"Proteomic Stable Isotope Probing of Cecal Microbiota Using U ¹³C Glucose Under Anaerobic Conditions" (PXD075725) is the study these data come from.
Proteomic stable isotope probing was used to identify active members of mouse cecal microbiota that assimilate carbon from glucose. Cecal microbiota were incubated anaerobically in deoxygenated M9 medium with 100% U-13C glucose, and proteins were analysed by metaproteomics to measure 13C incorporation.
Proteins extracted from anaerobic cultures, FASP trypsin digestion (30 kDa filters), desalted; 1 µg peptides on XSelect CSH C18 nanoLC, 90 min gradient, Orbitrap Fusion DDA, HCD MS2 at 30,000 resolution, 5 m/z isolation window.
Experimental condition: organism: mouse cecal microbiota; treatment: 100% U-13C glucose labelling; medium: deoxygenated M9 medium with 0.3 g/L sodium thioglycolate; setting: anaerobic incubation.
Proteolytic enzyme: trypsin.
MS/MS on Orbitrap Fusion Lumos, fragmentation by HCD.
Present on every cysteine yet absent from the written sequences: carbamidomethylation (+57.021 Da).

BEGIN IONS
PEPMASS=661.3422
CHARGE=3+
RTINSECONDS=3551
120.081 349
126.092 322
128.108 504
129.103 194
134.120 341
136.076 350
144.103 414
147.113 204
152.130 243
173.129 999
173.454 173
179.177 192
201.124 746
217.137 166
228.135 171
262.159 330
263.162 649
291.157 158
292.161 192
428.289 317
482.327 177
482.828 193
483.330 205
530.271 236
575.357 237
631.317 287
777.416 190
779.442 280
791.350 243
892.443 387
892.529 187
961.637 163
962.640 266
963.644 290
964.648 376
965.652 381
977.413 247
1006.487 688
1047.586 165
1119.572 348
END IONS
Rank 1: LPQIAANALLDACTGSNPR
ID confidence: 0.90
Modified residues: only the fixed ones
Precursor mass error: -0.2 ppm
Share of listed intensity explained: 12%
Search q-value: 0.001
Assignments: 530.27 = y5, 631.32 = y6, 791.35 = y7, 977.41 = y9, 779.44 = b8, 892.53 = b9